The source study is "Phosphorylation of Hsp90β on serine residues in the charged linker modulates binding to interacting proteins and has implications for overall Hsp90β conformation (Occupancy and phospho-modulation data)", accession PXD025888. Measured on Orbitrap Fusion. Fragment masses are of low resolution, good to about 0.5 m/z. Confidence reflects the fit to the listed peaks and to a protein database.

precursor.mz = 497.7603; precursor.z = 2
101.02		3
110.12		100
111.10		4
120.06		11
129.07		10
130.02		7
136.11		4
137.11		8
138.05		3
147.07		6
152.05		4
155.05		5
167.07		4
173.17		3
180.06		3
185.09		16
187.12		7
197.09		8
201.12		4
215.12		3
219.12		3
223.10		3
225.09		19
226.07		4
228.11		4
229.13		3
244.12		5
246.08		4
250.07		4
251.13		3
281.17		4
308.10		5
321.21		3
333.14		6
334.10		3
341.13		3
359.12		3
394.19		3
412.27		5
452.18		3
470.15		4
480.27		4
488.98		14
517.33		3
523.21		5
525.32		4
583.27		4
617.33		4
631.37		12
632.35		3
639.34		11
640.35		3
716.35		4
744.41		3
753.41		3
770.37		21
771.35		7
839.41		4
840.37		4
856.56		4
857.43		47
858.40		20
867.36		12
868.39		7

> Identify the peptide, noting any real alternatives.
- HSMNILNR(+10) (prob. 99%)

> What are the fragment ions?
167.07: y1-H2O+; 185.09: y1+; 197.09: a2+; 225.09: b2+; 281.17: y2-H2O+; 394.19: y3-H2O+; 412.27: y3+; 452.18: b4-H2O+; 470.15: b4+; 488.98: prec-H2O++; 525.32: y4+; 583.27: b5+; 639.34: y5+; 640.35: y5+ 13C; 753.41: y6-NH3+; 770.37: y6+; 771.35: y6+ 13C; 839.41: y7-H2O+; 857.43: y7+; 858.40: y7+ 13C

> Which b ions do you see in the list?
b2, b4 and b5.

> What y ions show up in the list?
y1, y3, y4, y5, y6 and y7.

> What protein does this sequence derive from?
ATP-dependent RNA helicase DDX19A (DDX19A, Q9NUU7), residues 446 to 453; it is shared, with other genes numbering 1.